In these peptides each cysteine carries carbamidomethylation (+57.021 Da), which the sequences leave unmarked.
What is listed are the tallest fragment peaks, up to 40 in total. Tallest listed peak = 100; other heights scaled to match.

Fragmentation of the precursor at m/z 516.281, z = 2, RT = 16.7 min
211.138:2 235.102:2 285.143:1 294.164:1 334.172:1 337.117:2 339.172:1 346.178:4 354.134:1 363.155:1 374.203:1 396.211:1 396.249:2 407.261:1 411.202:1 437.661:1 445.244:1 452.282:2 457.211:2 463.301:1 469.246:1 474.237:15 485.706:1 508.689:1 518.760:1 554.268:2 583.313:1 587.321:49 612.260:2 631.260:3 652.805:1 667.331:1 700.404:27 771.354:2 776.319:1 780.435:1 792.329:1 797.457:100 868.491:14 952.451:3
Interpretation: YAPLIQNGR
ID confidence: very high
Modified residues: none; Share of listed intensity explained: 83%; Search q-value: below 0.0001
Explained peaks:
211.138 2 ?
235.102 2 ?
285.143 1 ?
294.164 1 y5^2
334.172 1 ?
337.117 2 ?
339.172 1 ?
346.178 4 y3
354.134 1 ?
363.155 1 ?
374.203 1 ?
396.211 1 ?
396.249 2 ?
407.261 1 ?
411.202 1 ?
437.661 1 ?
445.244 1 b4
452.282 2 internal PLIQ
457.211 2 y4-NH3
463.301 1 ?
469.246 1 ?
474.237 15 y4
485.706 1 ?
508.689 1 ?
518.760 1 ?
554.268 2 ?
583.313 1 ?
587.321 49 y5
612.260 2 ?
631.260 3 ?
652.805 1 ?
667.331 1 ?
700.404 27 y6
771.354 2 ?
776.319 1 ?
780.435 1 y7-NH3
792.329 1 ?
797.457 100 y7
868.491 14 y8
952.451 3 ?

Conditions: The protease used was trypsin.